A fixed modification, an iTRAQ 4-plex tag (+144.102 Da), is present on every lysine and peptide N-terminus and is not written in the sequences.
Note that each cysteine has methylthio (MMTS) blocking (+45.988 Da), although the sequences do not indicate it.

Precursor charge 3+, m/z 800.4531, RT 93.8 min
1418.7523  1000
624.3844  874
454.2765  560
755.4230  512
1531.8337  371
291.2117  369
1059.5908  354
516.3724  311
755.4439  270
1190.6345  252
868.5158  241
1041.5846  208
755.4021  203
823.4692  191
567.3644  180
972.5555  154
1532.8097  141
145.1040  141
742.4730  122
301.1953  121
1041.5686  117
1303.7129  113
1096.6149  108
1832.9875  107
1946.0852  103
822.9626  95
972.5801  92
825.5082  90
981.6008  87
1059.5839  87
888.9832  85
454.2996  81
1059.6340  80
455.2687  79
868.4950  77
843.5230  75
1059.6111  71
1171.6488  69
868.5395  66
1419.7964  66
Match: VKPETESMIDLLMGIYK, 0.99
Mods: only the fixed ones; Elemental formula: C100[13C]9H183N22[15N]3O30S2; Monoisotopic mass: 2398.3217 Da; Share of listed intensity explained: 76%; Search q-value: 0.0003; Observed mass: 2398.337 Da; Order not shown by the fragments: V1-K2, P3-E4
Assignments:
- y(1), 291.2117
- y(2), 454.2765
- y(3), 567.3644
- y(4), 624.3844
- y(5), 755.4230
- y(6), 868.5158
- y(7), 981.6008
- y(8), 1096.6149
- b(2), 516.3724
- b(4), 742.4730
- b(5), 843.5230
- b(6), 972.5555
- b(7), 1059.5908
- b(8), 1190.6345
- b(9), 1303.7129
- b(10), 1418.7523
- b(11), 1531.8337
- b(12)^2+, 822.9626
- b(14), 1832.9875
- b(15), 1946.0852
- b(5)-18, 825.5082
- b(7)-18, 1041.5846

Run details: Organism: Arabidopsis thaliana. Recorded for this sample: material: root; fraction: SCX fraction 48. Digestion protease: trypsin. Instrument = TripleTOF 5600.